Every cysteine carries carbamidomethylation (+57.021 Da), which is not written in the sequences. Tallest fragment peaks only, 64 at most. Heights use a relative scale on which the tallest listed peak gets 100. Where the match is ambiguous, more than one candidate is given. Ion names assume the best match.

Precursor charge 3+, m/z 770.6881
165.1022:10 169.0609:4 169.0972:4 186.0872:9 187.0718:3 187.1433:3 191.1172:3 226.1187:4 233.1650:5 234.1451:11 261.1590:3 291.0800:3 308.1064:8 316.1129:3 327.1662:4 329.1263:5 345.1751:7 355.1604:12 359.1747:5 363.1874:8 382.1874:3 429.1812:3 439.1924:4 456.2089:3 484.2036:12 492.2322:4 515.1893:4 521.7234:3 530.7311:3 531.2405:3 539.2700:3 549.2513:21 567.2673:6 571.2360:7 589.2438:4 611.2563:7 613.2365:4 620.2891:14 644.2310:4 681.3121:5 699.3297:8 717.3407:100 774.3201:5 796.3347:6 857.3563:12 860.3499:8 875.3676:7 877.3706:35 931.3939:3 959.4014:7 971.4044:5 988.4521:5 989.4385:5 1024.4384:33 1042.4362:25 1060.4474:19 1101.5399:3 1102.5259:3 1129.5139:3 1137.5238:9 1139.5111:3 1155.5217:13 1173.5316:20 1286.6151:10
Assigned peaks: 234.15 y(2); 363.19 y(3); 492.23 y(4); 549.25 y(5); 620.29 y(6); 717.34 y(7); 359.17 y(7) 2+; 877.37 y(8); 439.19 y(8) 2+; 1024.44 y(9); 1137.52 y(10); 186.09 b(2); 567.27 b(5); 681.31 b(6); 796.33 b(7); 959.40 b(8); 1060.45 b(9); 530.73 b(9) 2+; 1173.53 b(10); 1286.62 b(11); 345.18 y(3)-H2O; 531.24 y(5)-H2O; 699.33 y(7)-H2O; 860.35 y(8)-NH3; 169.06 b(2)-NH3; 1042.44 b(9)-H2O; 521.72 b(9)-H2O 2+; 1155.52 b(10)-H2O; 539.27 a(5); 169.10 internal PA; 187.07 internal GE; 226.12 internal PAG; 233.17 internal LF-CO; 261.16 internal LF; 308.11 internal FC; 316.11 internal GEE; 329.13 internal CPA; 355.16 internal PAGE; 382.19 internal PFH; 484.20 internal PAGEE; 571.24 internal PAGEES; 611.26 internal PFHND; 774.32 internal PFHNDY
Leading candidate: ANPFHNDYTLLFCPAGEESK (confident, 99%)
Error: +0.1 ppm; Backbone bonds with an ion: 15 of 19; Precursor neutral mass: 2309.042 Da; Residues the ladder does not order: A1-N2, P3-H5, S19-K20

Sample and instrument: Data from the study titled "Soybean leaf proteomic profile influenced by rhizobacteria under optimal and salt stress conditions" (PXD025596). The sample was obtained from Glycine max. Sample conditions: material: leaf; setting: growth chamber, vermiculite; time: 28 days after planting. Cleavage enzyme: trypsin. The spectra were recorded on Q Exactive HF.